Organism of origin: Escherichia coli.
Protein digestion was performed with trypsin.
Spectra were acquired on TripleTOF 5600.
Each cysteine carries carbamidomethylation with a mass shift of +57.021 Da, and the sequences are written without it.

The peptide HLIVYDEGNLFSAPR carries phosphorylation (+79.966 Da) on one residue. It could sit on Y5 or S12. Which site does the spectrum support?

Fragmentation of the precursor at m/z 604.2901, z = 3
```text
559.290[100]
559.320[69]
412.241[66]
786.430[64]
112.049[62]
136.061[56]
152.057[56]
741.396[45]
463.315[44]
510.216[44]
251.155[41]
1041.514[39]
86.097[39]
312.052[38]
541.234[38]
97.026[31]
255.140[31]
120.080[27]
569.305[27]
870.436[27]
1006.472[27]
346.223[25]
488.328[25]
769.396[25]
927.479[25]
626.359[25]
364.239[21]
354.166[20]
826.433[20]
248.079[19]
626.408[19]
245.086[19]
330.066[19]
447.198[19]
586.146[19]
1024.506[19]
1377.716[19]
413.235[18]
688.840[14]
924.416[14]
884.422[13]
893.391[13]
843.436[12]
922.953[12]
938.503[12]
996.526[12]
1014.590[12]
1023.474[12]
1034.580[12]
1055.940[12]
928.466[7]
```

The answer is S12, corresponding to HLIVYDEGNLFS(ph)APR. The site that agrees with y4 at 510.216, b6 at 741.396 and b9 at 1041.514 is S12 and not Y5.

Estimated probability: 0.99
What each peak is:
imm(L/I): 86.097
imm(F): 120.080
b2: 251.155
b3-H2O: 346.223
b3: 364.239
y4-H3PO4: 412.241
b4: 463.315
y4: 510.216
y5-H3PO4: 559.290
b5: 626.359
b6: 741.396
y7-H3PO4: 786.430
y8-H3PO4: 843.436
b7: 870.436
y7: 884.422
y8-NH3: 924.416
b8: 927.479
b9-H2O: 1023.474
b9-NH3: 1024.506
b9: 1041.514